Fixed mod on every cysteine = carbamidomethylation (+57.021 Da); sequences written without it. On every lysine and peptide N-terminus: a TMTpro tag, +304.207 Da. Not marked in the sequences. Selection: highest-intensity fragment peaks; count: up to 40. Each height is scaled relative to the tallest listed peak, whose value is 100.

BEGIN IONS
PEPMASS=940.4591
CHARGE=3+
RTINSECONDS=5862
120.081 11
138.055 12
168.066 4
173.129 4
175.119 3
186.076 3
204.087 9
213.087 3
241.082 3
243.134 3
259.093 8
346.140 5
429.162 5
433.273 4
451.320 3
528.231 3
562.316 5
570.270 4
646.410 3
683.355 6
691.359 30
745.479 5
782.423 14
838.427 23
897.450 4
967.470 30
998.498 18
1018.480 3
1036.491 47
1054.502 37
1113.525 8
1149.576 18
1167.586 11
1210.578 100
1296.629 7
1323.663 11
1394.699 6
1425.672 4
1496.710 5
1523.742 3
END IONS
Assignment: QEEFESIEEALPDTDVLYMTR
Match confidence: 0.99
Modifications: only the fixed ones | Formula: C117[13C]7H192N26[15N]2O44S | Theoretical neutral mass: 2818.3543 Da | Precursor error: +0.4 ppm | Bonds covered: 18 of 20 | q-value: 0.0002 | Protein match: Multifunctional protein CAD (Cad, A0A8I5ZMM2) | Observed mass: 2818.355 Da | Residues the ladder does not order: Y18-T20
Labelled peaks: 175.119 -> y1, 570.270 -> y4, 683.355 -> y5, 782.423 -> y6, 897.450 -> y7, 998.498 -> y8, 1113.525 -> y9, 1210.578 -> y10, 1323.663 -> y11, 1394.699 -> y12, 1523.742 -> y13, 433.273 -> b1, 562.316 -> b2, 691.359 -> b3, 838.427 -> b4, 967.470 -> b5, 1054.502 -> b6, 1167.586 -> b7, 1296.629 -> b8, 1425.672 -> b9, 1496.710 -> b10, 1036.491 -> b6-H2O, 1149.576 -> b7-H2O, 213.087 -> PD internal, 241.082 -> EE-H2O internal, 243.134 -> IE internal, 259.093 -> EE internal, 429.162 -> PDTD internal, 528.231 -> PDTDV internal, 120.081 -> Imm-F

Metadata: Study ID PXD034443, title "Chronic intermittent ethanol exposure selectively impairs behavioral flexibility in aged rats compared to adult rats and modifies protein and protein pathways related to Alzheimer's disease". Species sampled: Rattus norvegicus. The sample was digested using trypsin. What were the spectra measured on? Q Exactive HF.